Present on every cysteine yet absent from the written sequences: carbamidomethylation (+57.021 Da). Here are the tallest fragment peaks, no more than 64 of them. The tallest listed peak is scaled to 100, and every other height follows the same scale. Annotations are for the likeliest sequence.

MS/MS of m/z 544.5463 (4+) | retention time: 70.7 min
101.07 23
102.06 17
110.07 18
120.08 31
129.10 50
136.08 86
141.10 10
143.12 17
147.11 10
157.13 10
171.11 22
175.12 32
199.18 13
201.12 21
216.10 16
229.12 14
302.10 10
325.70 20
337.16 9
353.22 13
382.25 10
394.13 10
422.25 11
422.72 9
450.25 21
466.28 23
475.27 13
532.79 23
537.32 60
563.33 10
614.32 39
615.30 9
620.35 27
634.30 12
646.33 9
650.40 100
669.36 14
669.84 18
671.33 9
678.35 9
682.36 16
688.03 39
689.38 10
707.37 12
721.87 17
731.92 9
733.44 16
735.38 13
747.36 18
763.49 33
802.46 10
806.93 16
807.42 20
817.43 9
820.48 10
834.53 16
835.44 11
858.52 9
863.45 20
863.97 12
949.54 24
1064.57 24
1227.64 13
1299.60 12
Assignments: y1 (175.12), y3 (466.28), y4 (537.32), y5 (650.40), y5 2+ (325.70), y6 (763.49), y6 2+ (382.25), y7 (834.53), y8 (949.54), y8 2+ (475.27), y9 (1064.57), y9 2+ (532.79), y10 (1227.64), y10 2+ (614.32), y11 2+ (678.35), y12 2+ (721.87), y14 2+ (806.93), y15 2+ (863.45), y19 3+ (688.03), b2 (171.11), b5 (450.25), b6 (563.33), b7 (620.35), b8 (733.44), b9 (820.48), b13 2+ (671.33), y11-H2O 2+ (669.36), y11-NH3 2+ (669.84), b9-H2O (802.46), a2 (143.12), a5 (422.25), internal LS (201.12), internal SQ (216.10), internal DDA (302.10), internal GAAH (337.16), internal YDD (394.13), imm(Q) (101.07), imm(H) (110.07), imm(Y) (136.08), y14 2+ isotope (807.42)
Potential peptides:
* LGAAHLGLSQYDDAILAYKR - 0.99
Elemental formula: C98H155N27O29
Theoretical neutral mass: 2174.1484 Da
Mass error: +3.5 ppm
Bonds covered: 16 of 19
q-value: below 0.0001
Measured neutral mass: 2174.156 Da
Order taken from the database: A3-H5, Y18-K19

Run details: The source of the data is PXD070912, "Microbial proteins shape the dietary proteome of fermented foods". Proteolytic enzyme: trypsin. Spectra were acquired by HCD fragmentation; the instrument was Orbitrap Exploris 480.